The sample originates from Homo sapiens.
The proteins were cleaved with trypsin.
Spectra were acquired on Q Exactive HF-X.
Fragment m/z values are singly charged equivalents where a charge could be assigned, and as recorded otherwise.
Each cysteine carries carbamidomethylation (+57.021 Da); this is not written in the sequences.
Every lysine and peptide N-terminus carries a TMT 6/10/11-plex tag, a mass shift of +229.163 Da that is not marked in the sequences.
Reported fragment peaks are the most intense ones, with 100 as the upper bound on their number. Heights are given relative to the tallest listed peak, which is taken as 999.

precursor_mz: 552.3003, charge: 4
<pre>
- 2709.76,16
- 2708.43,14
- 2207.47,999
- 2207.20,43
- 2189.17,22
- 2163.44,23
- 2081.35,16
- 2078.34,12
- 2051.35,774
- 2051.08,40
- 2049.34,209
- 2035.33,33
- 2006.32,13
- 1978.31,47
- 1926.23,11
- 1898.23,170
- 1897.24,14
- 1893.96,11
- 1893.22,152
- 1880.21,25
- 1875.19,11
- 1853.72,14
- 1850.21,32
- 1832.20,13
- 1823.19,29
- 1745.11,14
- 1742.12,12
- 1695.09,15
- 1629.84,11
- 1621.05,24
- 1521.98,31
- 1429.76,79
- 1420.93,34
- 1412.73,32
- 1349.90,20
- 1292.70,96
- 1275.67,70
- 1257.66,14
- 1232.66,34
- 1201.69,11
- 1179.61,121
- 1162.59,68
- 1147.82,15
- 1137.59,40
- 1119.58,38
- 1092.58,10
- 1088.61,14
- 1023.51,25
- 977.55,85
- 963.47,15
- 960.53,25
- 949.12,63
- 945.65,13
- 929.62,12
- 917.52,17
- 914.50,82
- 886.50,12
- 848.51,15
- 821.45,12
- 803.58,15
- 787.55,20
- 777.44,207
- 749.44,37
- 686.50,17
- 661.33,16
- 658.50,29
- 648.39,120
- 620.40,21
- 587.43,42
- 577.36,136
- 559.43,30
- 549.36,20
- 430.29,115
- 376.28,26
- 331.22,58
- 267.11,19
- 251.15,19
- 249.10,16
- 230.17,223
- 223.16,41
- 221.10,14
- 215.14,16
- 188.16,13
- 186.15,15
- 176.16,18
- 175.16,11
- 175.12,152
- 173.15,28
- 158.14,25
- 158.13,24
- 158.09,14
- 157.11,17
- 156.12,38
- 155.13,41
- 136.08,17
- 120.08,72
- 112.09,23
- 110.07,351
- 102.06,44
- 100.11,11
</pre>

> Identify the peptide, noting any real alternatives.
TVFAEHISDECKRR
Confidence in the match: near certain

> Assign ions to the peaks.
175.12 y1
848.51 y4
977.55 y5
1092.58 y6
1179.61 y7
1292.70 y8
1429.76 y9
1629.84 y11
331.22 b1
430.29 b2
577.36 b3
648.39 b4
777.44 b5
914.50 b6
157.11 y1-H2O
158.09 y1-NH3
960.53 y5-NH3
1162.59 y7-NH3
1275.67 y8-NH3
1412.73 y9-NH3
549.36 a3
620.40 a4
749.44 a5
886.50 a6
102.06 immonium E
110.07 immonium H
112.09 immonium R-NH3
120.08 immonium F
230.17 intact tag

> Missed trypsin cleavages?
2 in total, after K12 and R13.

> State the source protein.
Large ribosomal subunit protein uL3 (RPL3, P39023), residues 104 to 117.